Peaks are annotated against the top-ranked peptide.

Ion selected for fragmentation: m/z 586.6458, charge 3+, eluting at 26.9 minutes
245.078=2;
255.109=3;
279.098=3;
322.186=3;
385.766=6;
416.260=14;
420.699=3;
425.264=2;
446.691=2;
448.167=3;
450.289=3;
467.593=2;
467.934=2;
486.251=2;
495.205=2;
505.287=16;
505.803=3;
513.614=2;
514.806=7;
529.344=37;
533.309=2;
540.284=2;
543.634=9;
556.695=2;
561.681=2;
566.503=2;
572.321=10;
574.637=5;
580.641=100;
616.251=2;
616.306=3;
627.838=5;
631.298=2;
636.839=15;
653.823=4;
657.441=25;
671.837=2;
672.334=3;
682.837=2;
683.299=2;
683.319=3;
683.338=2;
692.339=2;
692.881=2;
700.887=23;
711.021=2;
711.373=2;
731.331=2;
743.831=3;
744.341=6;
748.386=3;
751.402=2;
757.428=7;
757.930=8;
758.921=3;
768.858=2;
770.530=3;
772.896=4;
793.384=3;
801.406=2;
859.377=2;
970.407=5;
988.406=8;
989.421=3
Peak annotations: y3 at 416.260, y4 at 529.344, y5 at 657.441, y6 at 770.530, y6(2+) at 385.766, y7(2+) at 450.289, y8(2+) at 514.806, y9(2+) at 572.321, y10(2+) at 636.839, y11(2+) at 700.887, y11(3+) at 467.593, y12(2+) at 757.428, y12(3+) at 505.287, y13(3+) at 543.634, b2 at 245.078, b4 at 486.251, b7 at 859.377, b8 at 988.406, b11(2+) at 671.837, y8-H2O(2+) at 505.803, y10-H2O(2+) at 627.838, b8-H2O at 970.407, p-H2O(3+) at 580.641, b11(2+)+i at 672.334, y12(2+)+i at 757.930
Interpretation: EDLKEDEEIKLLQR
Match probability: 99%
Could also be: none
PTMs: none | Elemental formula: C75H128N20O28 | Calculated monoisotopic mass: 1756.9207 Da | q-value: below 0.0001 | Stretches of unproven order: L12-R14

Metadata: This sample is of Flavobacterium sp. F52 origin. The sample: strain: DSM2064 (UW101); material: whole cells; medium: minimal A medium with xyloglucan. Proteolytic enzyme: trypsin. MS used: Orbitrap Fusion.